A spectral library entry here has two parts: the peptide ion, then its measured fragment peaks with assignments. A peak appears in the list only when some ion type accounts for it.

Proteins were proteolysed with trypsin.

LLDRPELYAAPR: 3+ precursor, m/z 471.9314
136.076 100 imm(Y)
175.119 32 y1
199.181 33 a2
255.145 48 y2-NH3
272.135 6 int(DR)
272.171 25 y2
343.209 11 y3
414.246 37 y4
528.287 9 y9-NH3^2
536.799 39 y9^2
577.309 24 y5
594.312 56 y10^2
650.854 59 y11^2
696.403 10 a6
724.399 31 b6
837.489 14 b7
916.486 24 y8
Confidence: almost certain